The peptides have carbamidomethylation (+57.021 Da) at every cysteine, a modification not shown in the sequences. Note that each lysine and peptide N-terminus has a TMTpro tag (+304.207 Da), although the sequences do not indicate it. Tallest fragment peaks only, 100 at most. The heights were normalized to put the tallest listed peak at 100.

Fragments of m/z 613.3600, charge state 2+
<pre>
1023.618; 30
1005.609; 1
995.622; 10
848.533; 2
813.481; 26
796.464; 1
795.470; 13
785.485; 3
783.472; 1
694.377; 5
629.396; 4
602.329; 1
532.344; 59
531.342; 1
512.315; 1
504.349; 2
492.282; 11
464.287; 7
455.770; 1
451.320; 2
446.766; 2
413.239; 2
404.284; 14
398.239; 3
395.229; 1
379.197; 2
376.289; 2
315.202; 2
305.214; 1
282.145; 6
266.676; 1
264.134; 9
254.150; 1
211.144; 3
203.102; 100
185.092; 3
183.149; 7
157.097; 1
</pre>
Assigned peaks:
int. PL-28: 183.15
y2-18: 185.09
y2: 203.10
int. PL: 211.14
int. PPS-18: 264.13
int. PPS: 282.15
tag ion: 305.21
a1: 376.29
int. PPSP: 379.20
y4-18: 395.23
b1: 404.28
y4: 413.24
int. PPSPL: 492.28
a2: 504.35
b2: 532.34
b3: 629.40
y7: 694.38
a5: 785.49
b5-18: 795.47
b5: 813.48
a7: 995.62
b7-18: 1005.61
b7: 1023.62
ID: VQPPSPLPS (99%)
Modified residues: only the fixed ones; Formula: C50[13C]7H93N11[15N]2O16; Calculated mass: 1224.7039 Da; Intensity explained: 92%; Bonds covered: 5 of 8; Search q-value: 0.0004; Taxon: Mus musculus; Neutral mass: 1224.705 Da; Cleavage: one end was not made by the enzyme; Order taken from the database: P4-S5, P6-L7, P8-S9

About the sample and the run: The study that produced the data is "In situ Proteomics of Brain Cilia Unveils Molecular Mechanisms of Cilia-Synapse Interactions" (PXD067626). Sample source (organism): Mus musculus. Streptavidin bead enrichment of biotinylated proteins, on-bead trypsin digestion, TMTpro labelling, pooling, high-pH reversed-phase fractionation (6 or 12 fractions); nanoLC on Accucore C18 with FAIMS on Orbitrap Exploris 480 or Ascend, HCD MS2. Conditions of this sample: extract: streptavidin-enriched biotinylated proteins; fraction: fraction 6. Cleaved with trypsin. Dissociation method: HCD.